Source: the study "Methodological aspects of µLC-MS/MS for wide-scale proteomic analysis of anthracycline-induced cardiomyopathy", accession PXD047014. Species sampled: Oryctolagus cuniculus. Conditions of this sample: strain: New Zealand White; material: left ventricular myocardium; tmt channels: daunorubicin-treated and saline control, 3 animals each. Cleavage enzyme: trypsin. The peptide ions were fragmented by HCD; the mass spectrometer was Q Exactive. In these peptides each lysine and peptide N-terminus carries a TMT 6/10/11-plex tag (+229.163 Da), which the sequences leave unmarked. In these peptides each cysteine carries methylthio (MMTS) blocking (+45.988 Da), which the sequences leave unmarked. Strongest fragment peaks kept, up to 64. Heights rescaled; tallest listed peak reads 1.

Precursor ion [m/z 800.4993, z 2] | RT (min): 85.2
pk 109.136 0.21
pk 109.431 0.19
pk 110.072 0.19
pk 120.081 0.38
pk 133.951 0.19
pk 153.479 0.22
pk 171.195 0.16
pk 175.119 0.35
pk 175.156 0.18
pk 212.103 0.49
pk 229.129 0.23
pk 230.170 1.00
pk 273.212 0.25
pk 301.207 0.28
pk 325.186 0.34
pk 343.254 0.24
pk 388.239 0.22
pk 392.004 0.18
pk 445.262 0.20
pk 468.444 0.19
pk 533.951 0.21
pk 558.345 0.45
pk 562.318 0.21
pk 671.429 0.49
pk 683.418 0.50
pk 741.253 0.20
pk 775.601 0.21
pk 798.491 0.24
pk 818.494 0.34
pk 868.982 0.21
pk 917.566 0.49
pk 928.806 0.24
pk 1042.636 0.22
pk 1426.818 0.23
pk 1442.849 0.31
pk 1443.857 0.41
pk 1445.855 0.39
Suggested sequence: ASGLLFVPNILAR (0.90)
Error: +8.1 ppm | Bond coverage: 8 of 12 | Protein: Endonuclease (ENDOG, G1TKJ9) | Observed mass: 1598.984 Da
Annotation:
pk 109.136 0.21 none
pk 109.431 0.19 none
pk 110.072 0.19 none
pk 120.081 0.38 F immonium
pk 133.951 0.19 none
pk 153.479 0.22 none
pk 171.195 0.16 none
pk 175.119 0.35 y1
pk 175.156 0.18 none
pk 212.103 0.49 none
pk 229.129 0.23 y2-NH3
pk 230.170 1.00 whole tag
pk 273.212 0.25 a1
pk 301.207 0.28 b1
pk 325.186 0.34 int(PNI)
pk 343.254 0.24 none
pk 388.239 0.22 b2
pk 392.004 0.18 none
pk 445.262 0.20 b3
pk 468.444 0.19 none
pk 533.951 0.21 none
pk 558.345 0.45 b4
pk 562.318 0.21 none
pk 671.429 0.49 b5
pk 683.418 0.50 y6
pk 741.253 0.20 none
pk 775.601 0.21 none
pk 798.491 0.24 none
pk 818.494 0.34 b6
pk 868.982 0.21 none
pk 917.566 0.49 b7
pk 928.806 0.24 none
pk 1042.636 0.22 y9
pk 1426.818 0.23 none
pk 1442.849 0.31 none
pk 1443.857 0.41 none
pk 1445.855 0.39 none